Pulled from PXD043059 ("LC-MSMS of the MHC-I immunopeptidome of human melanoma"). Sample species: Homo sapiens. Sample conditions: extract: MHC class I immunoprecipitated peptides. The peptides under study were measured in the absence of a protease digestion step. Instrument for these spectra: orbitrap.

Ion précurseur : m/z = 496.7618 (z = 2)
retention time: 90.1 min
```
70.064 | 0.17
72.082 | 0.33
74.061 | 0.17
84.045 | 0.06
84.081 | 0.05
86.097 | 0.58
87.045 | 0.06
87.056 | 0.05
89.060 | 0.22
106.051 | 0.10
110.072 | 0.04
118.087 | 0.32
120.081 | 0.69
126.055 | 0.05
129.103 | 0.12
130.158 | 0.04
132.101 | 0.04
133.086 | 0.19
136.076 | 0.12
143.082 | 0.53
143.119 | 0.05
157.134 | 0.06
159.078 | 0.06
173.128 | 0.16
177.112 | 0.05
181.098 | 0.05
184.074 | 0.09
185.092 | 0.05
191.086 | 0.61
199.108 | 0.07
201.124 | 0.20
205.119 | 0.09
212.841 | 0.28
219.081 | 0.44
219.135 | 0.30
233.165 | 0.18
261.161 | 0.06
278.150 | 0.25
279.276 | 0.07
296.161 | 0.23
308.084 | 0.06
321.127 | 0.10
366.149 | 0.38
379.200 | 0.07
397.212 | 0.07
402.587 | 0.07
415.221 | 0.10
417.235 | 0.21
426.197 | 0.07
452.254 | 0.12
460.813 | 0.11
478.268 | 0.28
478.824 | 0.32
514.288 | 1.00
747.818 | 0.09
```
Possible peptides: {"SMFLPPTTV": "near certain"}
Modifications: none; Molecular formula: C46H73N9O13S; Calculated monoisotopic mass: 991.5049 Da; Share of listed intensity explained: 61%; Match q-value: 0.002; Protein: Growth hormone-inducible transmembrane protein (GHITM, Q9H3K2); Residues: 262-270; Order not fixed by the main ion series: S1-M2, P6-T7
Identified fragments:
70.064,P immonium
72.082,V immonium
74.061,T immonium
86.097,L/I immonium
118.087,y1
120.081,F immonium
181.098,int PT-H2O
191.086,a2
199.108,int PT
201.124,y2-H2O
219.081,b2
219.135,y2
233.165,int FL-CO
261.161,int FL
278.150,int PPT-H2O
296.161,int PPT
366.149,b3
397.212,int PPTT
417.235,y4
514.288,y5